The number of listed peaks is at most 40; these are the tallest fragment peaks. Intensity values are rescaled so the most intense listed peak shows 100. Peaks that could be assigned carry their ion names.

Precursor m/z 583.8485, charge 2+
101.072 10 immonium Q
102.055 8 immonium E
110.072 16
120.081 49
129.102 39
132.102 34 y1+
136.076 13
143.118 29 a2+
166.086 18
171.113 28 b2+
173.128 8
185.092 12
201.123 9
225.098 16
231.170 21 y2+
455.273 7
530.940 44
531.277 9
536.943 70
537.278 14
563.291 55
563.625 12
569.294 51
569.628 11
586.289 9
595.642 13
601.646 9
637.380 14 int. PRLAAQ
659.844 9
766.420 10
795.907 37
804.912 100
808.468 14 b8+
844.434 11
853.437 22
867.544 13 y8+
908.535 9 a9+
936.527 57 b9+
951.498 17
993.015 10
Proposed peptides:
- AVEPRLAAQVL [99%]
PTMs: none
Chemical formula: C52H91N15O15
Calculated monoisotopic mass: 1165.6819 Da
Precursor error: +0.5 ppm
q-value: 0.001
Protein match: Maestro heat-like repeat-containing protein family member 1 (MROH1, Q8NDA8)
Precursor neutral mass: 1165.682 Da
Order not fixed by the main ion series: A1-V2, P4-A8

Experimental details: Taxon: Homo sapiens. For digestion, chymotrypsin was used. The measurements used Q Exactive Plus as the mass spectrometer and HCD for fragmentation.